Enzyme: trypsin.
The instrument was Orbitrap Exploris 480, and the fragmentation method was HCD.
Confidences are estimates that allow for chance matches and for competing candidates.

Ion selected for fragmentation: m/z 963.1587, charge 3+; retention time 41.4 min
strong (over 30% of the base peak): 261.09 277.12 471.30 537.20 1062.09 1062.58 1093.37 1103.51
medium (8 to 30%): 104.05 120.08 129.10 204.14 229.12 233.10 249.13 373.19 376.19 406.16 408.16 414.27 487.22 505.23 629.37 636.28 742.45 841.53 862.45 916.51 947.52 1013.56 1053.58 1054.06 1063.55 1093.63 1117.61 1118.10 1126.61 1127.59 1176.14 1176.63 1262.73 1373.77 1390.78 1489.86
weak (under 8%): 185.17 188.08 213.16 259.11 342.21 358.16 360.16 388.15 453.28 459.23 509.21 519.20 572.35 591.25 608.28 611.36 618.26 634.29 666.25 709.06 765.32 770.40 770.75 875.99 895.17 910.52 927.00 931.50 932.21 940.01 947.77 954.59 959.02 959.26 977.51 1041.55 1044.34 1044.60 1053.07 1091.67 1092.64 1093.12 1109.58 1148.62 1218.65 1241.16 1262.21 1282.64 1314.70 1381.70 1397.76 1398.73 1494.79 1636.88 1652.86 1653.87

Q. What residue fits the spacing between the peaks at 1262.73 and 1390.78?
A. The interval measures 128.05 and matches glutamine (Q), residue mass 128.06.

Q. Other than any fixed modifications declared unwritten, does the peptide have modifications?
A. No.

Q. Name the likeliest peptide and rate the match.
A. {"MEFEVEPFQNFVQGNHLVIGTPGIGK": "almost certain"}

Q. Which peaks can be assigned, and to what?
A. imm M = 104.05; imm F = 120.08; y1-H2O = 129.10; int LV-CO = 185.17; y2 = 204.14; int LV = 213.16; int EV = 229.12; a2 = 233.10; int EF-CO = 249.13; int EF-H2O = 259.11; b2 = 261.09; int EF = 277.12; int EVE = 358.16; int PFQ = 373.19; int FEV = 376.19; int EFE-H2O = 388.15; int EFE = 406.16; b3 = 408.16; y5 = 471.30; int EFEV = 505.23; a4 = 509.21; b4-H2O = 519.20; b4 = 537.20; y6 = 572.35; a5 = 608.28; y7-H2O = 611.36; b5-H2O = 618.26; y7 = 629.37; b5 = 636.28; y8 = 742.45; b6 = 765.32; y9 = 841.53; y17++ = 875.99; y18-NH3++ = 931.50; y18++ = 940.01; y10 = 954.59; y19++ = 1013.56; y20-H2O++ = 1053.07; y20-NH3++ = 1053.58; y20++ = 1062.09; y20++ 13C = 1062.58; y11 = 1091.67; y21-H2O++ = 1117.61; y21-NH3++ = 1118.10; y21++ = 1126.61; y22++ = 1176.14; y13 = 1262.73; y14-NH3 = 1373.77; y14 = 1390.78; y15 = 1489.86